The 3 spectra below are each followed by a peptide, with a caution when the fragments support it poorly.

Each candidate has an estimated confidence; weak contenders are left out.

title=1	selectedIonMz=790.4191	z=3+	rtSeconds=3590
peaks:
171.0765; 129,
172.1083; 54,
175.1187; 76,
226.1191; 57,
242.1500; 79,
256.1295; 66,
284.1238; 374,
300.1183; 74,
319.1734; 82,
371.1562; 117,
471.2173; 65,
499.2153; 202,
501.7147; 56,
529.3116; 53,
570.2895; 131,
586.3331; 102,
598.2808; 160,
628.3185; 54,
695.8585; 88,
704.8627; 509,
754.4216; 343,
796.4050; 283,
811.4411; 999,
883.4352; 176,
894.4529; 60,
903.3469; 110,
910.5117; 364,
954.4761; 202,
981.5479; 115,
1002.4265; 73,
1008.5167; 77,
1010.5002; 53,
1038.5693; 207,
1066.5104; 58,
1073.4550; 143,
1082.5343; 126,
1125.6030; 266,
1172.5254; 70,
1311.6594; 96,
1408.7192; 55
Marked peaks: none
Rank 1: unknown

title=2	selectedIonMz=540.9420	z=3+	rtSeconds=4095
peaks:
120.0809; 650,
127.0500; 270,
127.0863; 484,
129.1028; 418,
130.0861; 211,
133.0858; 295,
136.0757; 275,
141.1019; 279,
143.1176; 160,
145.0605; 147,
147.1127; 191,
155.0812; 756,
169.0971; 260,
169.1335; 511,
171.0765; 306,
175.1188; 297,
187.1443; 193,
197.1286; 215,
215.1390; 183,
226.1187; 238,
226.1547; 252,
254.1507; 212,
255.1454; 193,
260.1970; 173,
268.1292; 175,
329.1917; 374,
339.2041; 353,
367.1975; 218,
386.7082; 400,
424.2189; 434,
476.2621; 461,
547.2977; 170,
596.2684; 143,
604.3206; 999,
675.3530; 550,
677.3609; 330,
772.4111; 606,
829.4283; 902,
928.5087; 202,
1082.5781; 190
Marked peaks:
* 175.1188 = y_1 +R
* 329.1917 = y_3 +GP
* 476.2621 = y_4 +F
* 547.2977 = y_5 +A
* 604.3206 = y_6 +G
* 675.3530 = y_7 +A
* 772.4111 = y_8 +P
* 386.7082 = y_8^2+
* 829.4283 = y_9 +G
* 928.5087 = y_10 +V
* 1082.5781 = y_12 +GP
* 596.2684 = b_7
* 255.1454 = y_2-NH3
* 145.0605 = a_2
* 127.0863 = internal GP-CO
* 141.1019 = internal PA-CO
* 155.0812 = internal GP
* 169.0971 = internal PA
* 169.1335 = internal PV-CO
* 171.0765 = internal P(+15.99)G
* 197.1286 = internal PV
* 226.1187 = internal GPA
* 254.1507 = internal GPV
* 268.1292 = internal P(+15.99)GP
* 367.1975 = internal P(+15.99)GPV
* 424.2189 = internal P(+15.99)GPVG
* 120.0809 = immonium F
Rank 1: GDP(+15.99)GPVGPVGPAGAFGPR (65%)

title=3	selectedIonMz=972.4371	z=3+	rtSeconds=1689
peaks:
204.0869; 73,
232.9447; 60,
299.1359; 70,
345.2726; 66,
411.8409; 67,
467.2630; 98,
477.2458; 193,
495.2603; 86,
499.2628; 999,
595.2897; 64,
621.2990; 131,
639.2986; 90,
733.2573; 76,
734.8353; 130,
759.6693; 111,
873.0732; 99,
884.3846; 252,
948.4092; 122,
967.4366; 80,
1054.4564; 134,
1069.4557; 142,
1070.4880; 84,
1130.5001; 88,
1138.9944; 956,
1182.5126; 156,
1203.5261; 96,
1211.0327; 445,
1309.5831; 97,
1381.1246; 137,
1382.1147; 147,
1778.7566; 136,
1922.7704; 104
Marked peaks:
* 499.2628 = y_5
* 1069.4557 = y_11
* 734.8353 = y_15^2+
* 884.3846 = y_18^2+ +P(+15.99)GE
* 948.4092 = y_20^2+ +GA
* 1138.9944 = y_24^2+
* 1182.5126 = y_25^2+ +S
* 1211.0327 = y_26^2+ +G
* 1381.1246 = y_30^2+
* 299.1359 = b_4
* 495.2603 = b_6 +PV
* 639.2986 = b_8 +GS
* 477.2458 = b_6-H2O
* 621.2990 = b_8-H2O
* 1130.5001 = b_14-H2O
* 467.2630 = a_6
Rank 1: GPSGPVGSP(+15.99)GPNGAP(+15.99)GEAGRDGNP(+15.99)GNDGPP(+15.99)GR (35%)

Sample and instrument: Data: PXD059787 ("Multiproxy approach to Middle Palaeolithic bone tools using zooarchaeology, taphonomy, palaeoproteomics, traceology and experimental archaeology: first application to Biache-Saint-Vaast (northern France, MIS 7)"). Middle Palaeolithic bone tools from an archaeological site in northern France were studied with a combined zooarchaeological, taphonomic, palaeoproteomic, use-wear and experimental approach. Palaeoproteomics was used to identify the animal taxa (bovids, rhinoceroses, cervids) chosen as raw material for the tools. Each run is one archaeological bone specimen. 10 mg bone powder drilled with a diamond-tipped drill, digested in 96-well plates, C18 plate peptide cleanup; analysed by MALDI-FTICR (solarix XR 9.4 T) and nanoLC Orbitrap Q Exactive Plus. Proteolytic enzyme: trypsin. Method used for fragmentation: HCD.